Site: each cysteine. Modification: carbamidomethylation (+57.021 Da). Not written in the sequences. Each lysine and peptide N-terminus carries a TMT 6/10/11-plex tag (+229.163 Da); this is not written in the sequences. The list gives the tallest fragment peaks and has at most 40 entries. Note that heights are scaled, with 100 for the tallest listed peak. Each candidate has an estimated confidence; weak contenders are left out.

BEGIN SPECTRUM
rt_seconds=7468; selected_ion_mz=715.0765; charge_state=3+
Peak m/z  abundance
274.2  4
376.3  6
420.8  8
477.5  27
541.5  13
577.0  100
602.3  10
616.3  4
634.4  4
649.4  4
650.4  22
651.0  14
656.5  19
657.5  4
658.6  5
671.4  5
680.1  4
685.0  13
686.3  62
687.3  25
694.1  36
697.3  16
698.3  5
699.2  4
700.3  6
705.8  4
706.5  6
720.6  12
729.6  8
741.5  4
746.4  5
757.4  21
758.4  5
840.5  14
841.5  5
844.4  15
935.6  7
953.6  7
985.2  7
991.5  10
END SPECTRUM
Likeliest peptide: VVLAEVIQAFSAPEN[Deamidated]AVR [probable, 90%]
PTMs: deamidation on N15; Source protein: Protein C10 (C12orf57, Q99622); Position in protein: 18-35
Labelled peaks: 274.2 y2 | 686.3 y6 | 757.4 y7 | 844.4 y8 | 991.5 y9 | 541.5 b3 | 741.5 b5 | 840.5 b6 | 953.6 b7 | 477.5 b7²⁺ | 577.0 b9²⁺ | 650.4 b10²⁺ | 694.1 b11²⁺ | 729.6 b12²⁺ | 985.2 b17²⁺ | 685.0 b11-H2O²⁺ | 720.6 b12-H2O²⁺ | 687.3 y6 M+1 | 758.4 y7 M+1 | 841.5 b6 M+1

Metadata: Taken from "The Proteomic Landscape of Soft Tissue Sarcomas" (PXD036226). The sample was prepared from Homo sapiens. Sample details: material: formalin-fixed paraffin-embedded tumour tissue; clinical group: soft tissue sarcoma; mixed: 10 sarcoma patient samples plus pooled reference; fraction: high-pH fraction 05. The peptides result from digestion with trypsin. The peptide ions were fragmented by CID; the mass spectrometer was Orbitrap Fusion Lumos. Fragment masses are of low resolution, good to about 0.5 m/z.